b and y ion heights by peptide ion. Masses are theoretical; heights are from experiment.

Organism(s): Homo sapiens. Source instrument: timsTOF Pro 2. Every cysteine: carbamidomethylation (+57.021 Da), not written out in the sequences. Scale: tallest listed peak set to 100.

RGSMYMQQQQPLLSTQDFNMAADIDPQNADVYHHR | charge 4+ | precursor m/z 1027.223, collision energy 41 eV
-----
312.18/36.8 "y2"
363.66/66.2 "b6 2+"
449.24/33.8 "y3"
491.72/83.8 "b8 2+"
555.74/51.5 "b9 2+"
595.27/63.2 "b5"
618.80/38.2 "y10 2+"
619.77/33.8 "b10 2+"
668.30/14.7 "b11 2+"
676.31/36.8 "y11 2+"
724.84/92.6 "b12 2+"
726.31/63.2 "b6"
781.38/100.0 "b13 2+"
790.37/14.7 "y13 2+"
826.40/95.6 "y6"
854.36/36.8 "b7"
861.40/32.3 "y15 2+"
982.42/73.5 "b8"
1110.48/69.1 "b9"
1114.99/17.7 "y19 2+"
1229.55/16.2 "y21 2+"
1236.59/14.7 "y10"
1238.54/17.7 "b10"
1273.06/80.9 "y22 2+"
1329.60/92.6 "y23 2+"
1351.61/70.6 "y11"
1386.15/16.2 "y24 2+"
1434.67/82.4 "y25 2+"
1435.65/38.2 "b25 2+"
1448.68/82.4 "b12"
1464.70/33.8 "y12"
1498.70/61.8 "y26 2+"
-----

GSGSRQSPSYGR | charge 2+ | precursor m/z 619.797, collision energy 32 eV
-----
445.22/66.2 "b5"
482.24/14.1 "y4"
573.27/78.9 "b6"
579.29/100.0 "y5"
660.31/18.3 "b7"
666.32/71.8 "y6"
794.38/60.5 "y7"
844.39/35.2 "b9"
1007.45/66.2 "b10"
1064.48/32.4 "b11"
-----

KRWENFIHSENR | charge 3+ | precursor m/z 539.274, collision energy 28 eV
-----
285.20/16.8 "b2"
289.16/19.8 "y2"
321.65/19.4 "y5 2+"
378.19/29.3 "y6 2+"
418.20/28.2 "y3"
431.22/20.9 "b6 2+"
487.76/11.7 "b7 2+"
505.24/39.2 "y4"
556.29/15.4 "b8 2+"
599.81/3.7 "b9 2+"
600.33/14.3 "b4"
642.30/100.0 "y5"
666.31/34.1 "y10 2+"
714.37/27.5 "b5"
721.35/25.3 "b11 2+"
744.36/4.8 "y11 2+"
755.38/19.0 "y6"
861.44/18.3 "b6"
902.45/15.0 "y7"
974.52/21.2 "b7"
1016.49/12.5 "y8"
1111.58/13.2 "b8"
1145.53/10.3 "y9"
-----

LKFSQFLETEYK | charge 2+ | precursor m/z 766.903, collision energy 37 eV
-----
242.19/94.5 "b2"
389.25/54.5 "b3"
439.22/50.9 "y3"
476.29/100.0 "b4"
540.27/40.0 "y4"
604.35/54.5 "b5"
669.31/56.3 "y5"
751.41/47.3 "b6"
782.39/45.5 "y6"
993.54/18.2 "b8"
1057.52/83.6 "y8"
1144.55/78.2 "y9"
1223.63/58.2 "b10"
1291.62/43.6 "y10"
1386.69/65.5 "b11"
-----

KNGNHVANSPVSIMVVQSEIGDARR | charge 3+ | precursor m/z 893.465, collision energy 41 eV
-----
331.22/86.9 "y2"
551.27/68.4 "b5"
650.34/46.0 "b6"
780.91/30.3 "y14 2+"
888.46/100.0 "b17 2+"
922.49/60.5 "y17 2+"
1031.52/14.5 "y9"
1064.56/38.2 "y20 2+"
1360.70/13.2 "y12"
-----

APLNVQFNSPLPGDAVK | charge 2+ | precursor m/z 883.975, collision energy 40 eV
-----
282.18/32.4 "b3"
317.22/33.0 "y3"
396.22/33.5 "b4"
489.27/16.5 "y5"
495.29/30.1 "b5"
586.32/100.0 "y6"
623.35/26.7 "b6"
699.40/13.6 "y7"
770.42/33.0 "b7"
796.46/15.3 "y8"
883.49/21.0 "y9"
884.46/31.8 "b8"
971.49/11.4 "b9"
997.53/34.7 "y10"
1144.60/8.5 "y11"
1181.63/21.0 "b11"
1272.66/13.6 "y12"
1335.71/5.7 "b13"
1371.73/14.8 "y13"
1485.77/39.8 "y14"
1598.85/18.8 "y15"
-----